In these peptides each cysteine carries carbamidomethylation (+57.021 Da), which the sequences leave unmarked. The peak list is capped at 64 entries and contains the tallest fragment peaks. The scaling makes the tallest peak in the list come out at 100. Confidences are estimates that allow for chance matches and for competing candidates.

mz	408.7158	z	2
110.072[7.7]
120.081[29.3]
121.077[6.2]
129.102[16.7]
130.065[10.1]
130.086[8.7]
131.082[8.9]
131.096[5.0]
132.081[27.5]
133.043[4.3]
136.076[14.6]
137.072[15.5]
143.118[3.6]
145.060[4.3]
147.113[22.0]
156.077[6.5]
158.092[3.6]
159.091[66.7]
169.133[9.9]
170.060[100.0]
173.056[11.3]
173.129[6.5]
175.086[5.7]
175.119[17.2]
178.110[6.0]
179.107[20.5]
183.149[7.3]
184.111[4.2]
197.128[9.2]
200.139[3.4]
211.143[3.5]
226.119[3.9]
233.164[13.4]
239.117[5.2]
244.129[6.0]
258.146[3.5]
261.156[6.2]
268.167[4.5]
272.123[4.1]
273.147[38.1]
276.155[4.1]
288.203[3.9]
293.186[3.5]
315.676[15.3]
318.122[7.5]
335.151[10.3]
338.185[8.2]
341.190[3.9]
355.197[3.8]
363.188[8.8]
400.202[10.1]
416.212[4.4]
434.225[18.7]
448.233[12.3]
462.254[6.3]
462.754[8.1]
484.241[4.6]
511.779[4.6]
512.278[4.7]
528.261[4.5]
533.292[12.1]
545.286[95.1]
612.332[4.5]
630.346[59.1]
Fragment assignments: y1 (147.11), y2 (276.16), y3 (363.19), y4 (434.23), y5 (533.29), y6 (630.35), y6^2 (315.68), y1-H2O (129.10), y1-NH3 (130.09), y2-H2O (258.15), y4-H2O (416.21), y6-H2O (612.33), p-NH3^2 (400.20), internal-PVA (268.17), internal-PVAS (355.20), internal-PVASE (484.24), imm W (159.09)
Putative peptide: WPVASEK, probability 0.99
PTMs: none | Chemical formula: C38H57N9O11 | Theoretical neutral mass: 815.4178 Da | Matched intensity: 31% | Bond coverage: 6 of 6 | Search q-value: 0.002 | Taxon: Physcomitrium patens

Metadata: organism=Physcomitrium patens. Recorded for this sample: material: protonema; treatment: high light; time: 1 h; mixed genotypes: wild type background (plastid roGFP2 sensor line) and gr1 knockout. The peptides come from proteins digested with trypsin. Measured on Q Exactive (HCD).